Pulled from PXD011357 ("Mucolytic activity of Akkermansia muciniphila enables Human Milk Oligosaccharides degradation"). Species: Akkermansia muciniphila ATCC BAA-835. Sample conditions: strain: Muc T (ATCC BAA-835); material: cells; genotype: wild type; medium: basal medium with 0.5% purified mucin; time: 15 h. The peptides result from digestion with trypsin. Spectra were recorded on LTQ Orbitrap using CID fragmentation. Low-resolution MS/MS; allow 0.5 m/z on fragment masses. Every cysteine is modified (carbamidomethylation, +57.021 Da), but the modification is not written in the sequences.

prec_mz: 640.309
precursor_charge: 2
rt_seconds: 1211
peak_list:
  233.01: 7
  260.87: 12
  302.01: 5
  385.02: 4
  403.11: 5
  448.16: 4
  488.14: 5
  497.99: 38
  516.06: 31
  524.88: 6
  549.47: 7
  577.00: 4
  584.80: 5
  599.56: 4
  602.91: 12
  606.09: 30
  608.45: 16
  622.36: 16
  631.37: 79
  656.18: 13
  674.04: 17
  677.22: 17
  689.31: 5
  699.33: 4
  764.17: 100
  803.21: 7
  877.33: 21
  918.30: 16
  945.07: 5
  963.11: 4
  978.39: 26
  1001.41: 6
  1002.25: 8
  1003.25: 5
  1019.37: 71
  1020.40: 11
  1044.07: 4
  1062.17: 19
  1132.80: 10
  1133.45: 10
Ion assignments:
b3	302.01
b4-H2O	385.02
b4	403.11
y4	448.16
a5	488.14
b5-H2O	497.99
b5	516.06
b6	602.91
y6	606.09
parent-H2O++	631.37
b7-H2O	656.18
b7	674.04
y7	677.22
y8	764.17
y9	877.33
b10-H2O	945.07
b10	963.11
y10	978.39
b11	1062.17
b12	1133.45
ID: DGETISAGTMVAK
Estimated confidence: good, 90%
Chemical formula: C52H90N14O21S; Cleavages seen: 9 of 12; Protein: DNA-directed RNA polymerase subunit beta' (rpoC, B2UQY1); Protein's organism: Akkermansia muciniphila; Neutral mass: 1278.603 Da